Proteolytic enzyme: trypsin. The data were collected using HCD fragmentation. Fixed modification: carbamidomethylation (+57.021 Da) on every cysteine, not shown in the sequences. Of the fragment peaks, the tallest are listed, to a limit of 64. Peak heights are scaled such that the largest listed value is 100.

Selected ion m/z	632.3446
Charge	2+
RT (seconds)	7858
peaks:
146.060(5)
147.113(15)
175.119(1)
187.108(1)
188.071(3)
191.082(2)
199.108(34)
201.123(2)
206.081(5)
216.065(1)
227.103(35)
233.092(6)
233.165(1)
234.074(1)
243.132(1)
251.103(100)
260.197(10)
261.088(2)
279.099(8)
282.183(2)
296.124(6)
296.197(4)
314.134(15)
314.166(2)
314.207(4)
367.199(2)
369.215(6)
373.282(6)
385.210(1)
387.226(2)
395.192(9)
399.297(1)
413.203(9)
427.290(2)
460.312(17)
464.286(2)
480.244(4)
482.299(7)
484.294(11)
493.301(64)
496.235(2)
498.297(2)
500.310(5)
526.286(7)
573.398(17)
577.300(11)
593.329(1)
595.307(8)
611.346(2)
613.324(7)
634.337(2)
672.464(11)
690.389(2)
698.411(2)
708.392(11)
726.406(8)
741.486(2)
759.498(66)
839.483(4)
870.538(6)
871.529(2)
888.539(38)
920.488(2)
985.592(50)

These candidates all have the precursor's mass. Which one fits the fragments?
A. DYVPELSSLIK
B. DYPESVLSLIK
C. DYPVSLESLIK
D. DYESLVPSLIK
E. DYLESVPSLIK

The answer is B.

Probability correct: 99%
Annotation: 147.113 y1 | 187.108 int. SV | 199.108 int. PE-CO | 201.123 int. LS | 227.103 int. PE | 251.103 a2 | 260.197 y2 | 261.088 b2-H2O | 279.099 b2 | 296.124 int. PES-H2O | 296.197 int. LSL-H2O | 314.134 int. PES | 314.207 int. LSL | 373.282 y3 | 387.226 int. SVLS | 413.203 int. PESV | 427.290 int. LSLI | 460.312 y4 | 484.294 y9-H2O++ | 493.301 y9++ | 526.286 int. PESVL | 573.398 y5 | 613.324 int. PESVLS | 672.464 y6 | 741.486 y7-H2O | 759.498 y7 | 870.538 y8-H2O | 888.539 y8 | 985.592 y9